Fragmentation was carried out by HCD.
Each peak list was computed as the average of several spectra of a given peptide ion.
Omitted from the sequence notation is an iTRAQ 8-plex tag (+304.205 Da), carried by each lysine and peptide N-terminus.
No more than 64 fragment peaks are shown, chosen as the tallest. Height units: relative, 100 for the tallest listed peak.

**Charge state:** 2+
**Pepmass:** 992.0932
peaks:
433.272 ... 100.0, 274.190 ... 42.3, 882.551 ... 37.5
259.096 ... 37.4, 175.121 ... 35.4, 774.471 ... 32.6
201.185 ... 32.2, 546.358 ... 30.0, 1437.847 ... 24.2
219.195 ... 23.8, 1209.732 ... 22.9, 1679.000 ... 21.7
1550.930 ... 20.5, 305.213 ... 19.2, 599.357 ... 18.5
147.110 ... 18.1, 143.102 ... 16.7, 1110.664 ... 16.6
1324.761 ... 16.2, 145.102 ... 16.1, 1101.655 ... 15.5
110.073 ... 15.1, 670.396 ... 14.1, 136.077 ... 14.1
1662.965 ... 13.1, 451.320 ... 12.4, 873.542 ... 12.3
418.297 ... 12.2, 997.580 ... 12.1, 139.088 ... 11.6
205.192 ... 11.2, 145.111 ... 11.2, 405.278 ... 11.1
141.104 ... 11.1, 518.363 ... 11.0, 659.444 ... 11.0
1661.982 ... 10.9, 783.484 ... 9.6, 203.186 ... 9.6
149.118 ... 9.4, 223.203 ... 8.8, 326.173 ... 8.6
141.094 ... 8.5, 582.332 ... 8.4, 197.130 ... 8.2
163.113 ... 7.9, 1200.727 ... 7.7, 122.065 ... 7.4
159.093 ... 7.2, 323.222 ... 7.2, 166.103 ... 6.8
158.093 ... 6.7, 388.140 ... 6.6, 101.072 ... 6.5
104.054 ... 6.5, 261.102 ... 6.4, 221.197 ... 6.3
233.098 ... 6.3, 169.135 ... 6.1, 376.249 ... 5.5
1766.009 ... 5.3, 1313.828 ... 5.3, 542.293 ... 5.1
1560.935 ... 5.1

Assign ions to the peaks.
Imm-Q	101.072
y1-NH3	158.093
internal-PV-CO	169.135
y1	175.121
internal-PV	197.130
y2	274.190
tag ion	305.213
internal-PVE	326.173
a1	405.278
b1	433.272
a2	518.363
b2	546.358
y5-NH3	582.332
y5	599.357
b3	659.444
y6	670.396
b4	774.471
y7	783.484
b5	873.542
y8	882.551
y9	997.580
b7	1101.655
y10	1110.664
b8	1200.727
y11	1209.732
y12	1324.761
y13	1437.847
y14	1550.930

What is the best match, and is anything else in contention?
QILDVLDVIAPVEVR, probability 99%

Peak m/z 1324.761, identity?
The ion at m/z 1324.761 is y12, corresponding to the last 12 residues (DVLDVIAPVEVR), charge 1+.

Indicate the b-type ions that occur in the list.
b1, b2, b3, b4, b5, b7 and b8.

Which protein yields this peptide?
Uncharacterized protein YecJ (yecJ, P0AD10), residues 24 to 38.

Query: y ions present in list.
y1, y2, y5, y6, y7, y8, y9, y10, y11, y12, y13 and y14.